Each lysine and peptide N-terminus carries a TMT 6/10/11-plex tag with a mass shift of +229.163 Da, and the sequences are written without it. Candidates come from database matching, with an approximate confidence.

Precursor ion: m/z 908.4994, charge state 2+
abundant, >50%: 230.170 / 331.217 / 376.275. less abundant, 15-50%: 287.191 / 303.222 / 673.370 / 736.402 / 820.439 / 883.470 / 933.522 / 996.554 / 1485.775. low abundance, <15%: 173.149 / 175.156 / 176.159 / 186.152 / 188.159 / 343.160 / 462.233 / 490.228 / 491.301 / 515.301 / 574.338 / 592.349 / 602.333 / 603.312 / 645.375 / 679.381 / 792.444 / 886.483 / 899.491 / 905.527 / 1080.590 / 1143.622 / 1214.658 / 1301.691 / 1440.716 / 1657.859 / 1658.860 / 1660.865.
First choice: TPSSAFIFGSTDK
Reliability: 0.99
Close rivals: none found
Mods: only the fixed ones
Formula: C77[13C]8H132N16[15N]2O25
Share of listed intensity explained: 88%
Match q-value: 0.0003
From protein: E3 SUMO-protein ligase RanBP2 (Nup358, A0A0B4K7J2)
Protein positions: 2253-2265
Organism: Drosophila melanogaster
Measured neutral mass: 1814.984 Da
Order not fixed by the main ion series: P2-S3
Annotated peaks: 230.17 = intact tag; 376.28 = y_1+; 331.22 = b_1+; 883.47 = y_6+; 303.22 = a_1+; 736.40 = y_5+; 820.44 = b_6+; 1485.78 = y_12+; 673.37 = b_5+; 933.52 = b_7+; 996.55 = y_7+; 1143.62 = y_8+; 602.33 = b_4+; 490.23 = int. PSSAF; 679.38 = y_4+; 491.30 = y_2+; 592.35 = y_3+; 792.44 = a_6+; 645.38 = a_5+; 515.30 = b_3+; 1080.59 = b_8+; 343.16 = int. PSSA; 1440.72 = b_12+; 574.34 = y_3-H2O+; 1214.66 = y_9+; 899.49 = parent-H2O++; 905.53 = a_7+; 603.31 = int. PSSAFI; 1301.69 = y_10+

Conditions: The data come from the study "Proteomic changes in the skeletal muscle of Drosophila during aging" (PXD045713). Origin (species): Drosophila melanogaster. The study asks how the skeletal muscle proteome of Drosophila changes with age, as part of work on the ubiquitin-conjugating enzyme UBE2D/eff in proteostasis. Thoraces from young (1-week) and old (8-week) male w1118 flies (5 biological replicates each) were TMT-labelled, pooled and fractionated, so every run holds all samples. Sample details: run type: fraction series; strain: w1118; material: thorax (skeletal muscle), male; mixed conditions: age 1 week and 8 weeks; fraction: 3. Enzyme: trypsin. Which instrument and fragmentation? Orbitrap Fusion and HCD.